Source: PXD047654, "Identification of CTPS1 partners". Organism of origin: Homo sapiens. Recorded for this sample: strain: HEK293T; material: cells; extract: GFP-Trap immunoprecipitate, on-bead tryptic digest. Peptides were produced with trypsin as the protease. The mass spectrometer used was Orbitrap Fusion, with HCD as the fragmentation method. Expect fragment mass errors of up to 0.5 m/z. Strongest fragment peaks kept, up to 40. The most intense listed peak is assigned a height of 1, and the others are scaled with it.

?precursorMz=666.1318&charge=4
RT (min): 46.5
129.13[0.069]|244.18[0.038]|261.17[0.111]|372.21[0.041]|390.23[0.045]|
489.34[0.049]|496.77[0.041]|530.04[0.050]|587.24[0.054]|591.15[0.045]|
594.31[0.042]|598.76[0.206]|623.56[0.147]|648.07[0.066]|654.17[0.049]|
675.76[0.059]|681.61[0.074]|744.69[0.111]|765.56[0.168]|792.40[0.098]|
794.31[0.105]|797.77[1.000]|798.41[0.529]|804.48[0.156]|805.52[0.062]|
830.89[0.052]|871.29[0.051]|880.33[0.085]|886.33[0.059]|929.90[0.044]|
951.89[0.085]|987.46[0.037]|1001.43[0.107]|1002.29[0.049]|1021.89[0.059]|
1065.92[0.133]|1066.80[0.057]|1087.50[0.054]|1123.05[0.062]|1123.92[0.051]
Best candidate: GDVPTKRPPVLRAGVNTVTTLVENK (strong, 90%)
PTMs: none
Share of listed intensity explained: 42%
Bond coverage: 7 of 24
Organism: Homo sapiens
Observed mass: 2660.498 Da
Explained peaks:
  797.77 y22 3+
  765.56 y21 3+
  804.48 y7
  261.17 y2
  880.33 b17 2+
  129.13 y1-H2O
  805.52 y7 M+1
  489.34 y4
  390.23 y3
  929.90 b18 2+
  372.21 y3-H2O
  987.46 y9-NH3